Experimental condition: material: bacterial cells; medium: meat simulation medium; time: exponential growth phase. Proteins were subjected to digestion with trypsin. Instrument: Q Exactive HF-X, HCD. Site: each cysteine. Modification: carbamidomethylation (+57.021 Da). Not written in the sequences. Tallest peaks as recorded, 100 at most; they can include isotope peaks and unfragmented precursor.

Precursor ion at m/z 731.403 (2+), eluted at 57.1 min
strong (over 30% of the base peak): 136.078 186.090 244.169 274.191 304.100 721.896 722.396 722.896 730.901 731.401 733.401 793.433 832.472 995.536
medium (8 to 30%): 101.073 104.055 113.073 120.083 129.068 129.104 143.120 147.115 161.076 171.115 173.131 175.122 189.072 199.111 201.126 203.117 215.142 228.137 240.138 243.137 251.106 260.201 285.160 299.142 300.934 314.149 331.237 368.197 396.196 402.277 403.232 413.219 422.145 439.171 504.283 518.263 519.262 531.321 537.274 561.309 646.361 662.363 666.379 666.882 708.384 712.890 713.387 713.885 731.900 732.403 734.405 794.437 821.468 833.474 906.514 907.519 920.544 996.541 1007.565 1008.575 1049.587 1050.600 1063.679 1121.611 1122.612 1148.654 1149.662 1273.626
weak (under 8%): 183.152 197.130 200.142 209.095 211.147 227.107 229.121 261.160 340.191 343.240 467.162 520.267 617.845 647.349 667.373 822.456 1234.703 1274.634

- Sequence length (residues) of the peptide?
  14 residues long.

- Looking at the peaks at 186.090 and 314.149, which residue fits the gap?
  Peak-to-peak difference 128.059; matches glutamine (Q), residue mass 128.059.

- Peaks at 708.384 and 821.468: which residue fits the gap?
  The residue matching the gap of 113.084 is leucine or isoleucine (L/I), residue mass 113.084.

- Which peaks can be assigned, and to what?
  731.401 parent²⁺; 244.169 y2; 186.090 b3; 1049.587 y9; 120.083 Imm-F; 285.160 internal-GQV; 147.115 y1; 821.468 y7; 129.104 y1-H2O; 1148.654 y10; 129.068 b2; 314.149 b4; 708.384 y6; 920.544 y8; 731.900 parent²⁺ iso1; 101.073 a2; 413.219 b5; 104.055 Imm-M; 396.196 b5-NH3; 732.403 parent²⁺ iso2; 1149.662 y10 iso1; 343.240 y3; 667.373 y12²⁺

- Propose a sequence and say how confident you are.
  GAGQVEVISFMVPK 99%
Apparently also in the isolation window: GMDYYVAMEAALK, 2+, precursor 731.35. Ions: 189.072 b2; 260.201 y2; 304.100 b3; 331.237 y3; 402.277 y4; 531.321 y5; 662.363 y6; 733.401 y7; 832.472 y8; 995.536 y9; 1273.626 y11